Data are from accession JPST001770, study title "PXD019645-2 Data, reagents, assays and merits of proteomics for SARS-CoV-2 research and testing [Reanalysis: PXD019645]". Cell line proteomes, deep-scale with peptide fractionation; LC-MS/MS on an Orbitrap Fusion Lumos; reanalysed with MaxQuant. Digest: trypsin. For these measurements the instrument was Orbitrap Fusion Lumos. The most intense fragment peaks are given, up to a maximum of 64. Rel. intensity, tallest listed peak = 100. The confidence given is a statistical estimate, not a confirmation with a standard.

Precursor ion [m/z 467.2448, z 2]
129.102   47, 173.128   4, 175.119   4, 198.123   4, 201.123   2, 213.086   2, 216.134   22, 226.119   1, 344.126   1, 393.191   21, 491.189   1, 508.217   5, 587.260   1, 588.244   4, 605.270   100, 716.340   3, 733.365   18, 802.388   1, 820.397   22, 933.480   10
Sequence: ISKPDMSR (prob. 0.99)
Chemical formula: C38H68N12O13S
Monoisotopic mass: 932.4750 Da
Error: +0.1 ppm
Intensity explained: 83%
Cleavages seen: 6 of 7
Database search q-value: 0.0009
Neutral mass: 932.475 Da
Identified fragments: 175.119 = y1, 393.191 = y3, 508.217 = y4, 605.270 = y5, 733.365 = y6, 820.397 = y7, 201.123 = b2, 491.189 = y4-NH3, 587.260 = y5-H2O, 588.244 = y5-NH3, 716.340 = y6-NH3, 802.388 = y7-H2O, 173.128 = a2, 933.480 = p, 198.123 = internal-SK-H2O, 213.086 = internal-PD, 216.134 = internal-SK, 344.126 = internal-PDM